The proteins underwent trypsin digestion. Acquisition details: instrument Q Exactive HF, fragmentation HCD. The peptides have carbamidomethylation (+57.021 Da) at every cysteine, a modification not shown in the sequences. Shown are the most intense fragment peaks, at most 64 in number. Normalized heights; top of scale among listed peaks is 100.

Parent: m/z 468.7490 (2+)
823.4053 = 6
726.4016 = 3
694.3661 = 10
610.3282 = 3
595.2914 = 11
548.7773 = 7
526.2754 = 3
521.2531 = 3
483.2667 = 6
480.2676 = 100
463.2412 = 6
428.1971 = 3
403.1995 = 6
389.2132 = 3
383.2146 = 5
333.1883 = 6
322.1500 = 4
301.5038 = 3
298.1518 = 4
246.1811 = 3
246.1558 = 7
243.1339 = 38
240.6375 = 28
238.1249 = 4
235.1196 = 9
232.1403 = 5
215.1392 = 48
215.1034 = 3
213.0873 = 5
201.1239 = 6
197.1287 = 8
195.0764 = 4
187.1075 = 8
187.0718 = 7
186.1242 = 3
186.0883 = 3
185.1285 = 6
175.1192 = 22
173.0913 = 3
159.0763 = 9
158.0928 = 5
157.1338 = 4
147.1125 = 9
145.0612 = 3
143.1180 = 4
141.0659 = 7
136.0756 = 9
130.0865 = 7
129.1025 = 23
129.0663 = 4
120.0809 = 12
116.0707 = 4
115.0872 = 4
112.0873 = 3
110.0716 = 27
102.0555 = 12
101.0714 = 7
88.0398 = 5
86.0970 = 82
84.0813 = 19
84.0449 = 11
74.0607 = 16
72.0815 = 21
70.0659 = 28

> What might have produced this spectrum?
LEVDPHAR [near certain, 99%]

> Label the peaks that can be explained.
y4+ = 480.2676 | L/I immonium = 86.0970 | a2+ = 215.1392 | b2+ = 243.1339 | y4++ = 240.6375 | P immonium = 70.0659 | H immonium = 110.0716 | y1+ = 175.1192 | V immonium = 72.0815 | E immonium = 102.0555 | E-H2O immonium = 84.0449 | y5+ = 595.2914 | y6+ = 694.3661 | internal PH = 235.1196 | internal VD-CO = 187.1075 | y2+ = 246.1558 | y7-H2O++ = 403.1995 | y7+ = 823.4053 | y4-NH3+ = 463.2412 | D immonium = 88.0398 | internal DP = 213.0873 | y1-NH3+ = 158.0928 | y3+ = 383.2146 | y5++ = 298.1518 | internal VD = 215.1034 | R-NH3 immonium = 112.0873

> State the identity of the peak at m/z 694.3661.
m/z 694.3661, ion y6+, the last 6 residues (VDPHAR), charge 1+.

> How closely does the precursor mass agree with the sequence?
A theoretical m/z of 468.7485 puts the error at +1.0 ppm.

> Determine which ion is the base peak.
m/z 480.2676 is identified as y4+, representing the last 4 residues (PHAR), charge 1+.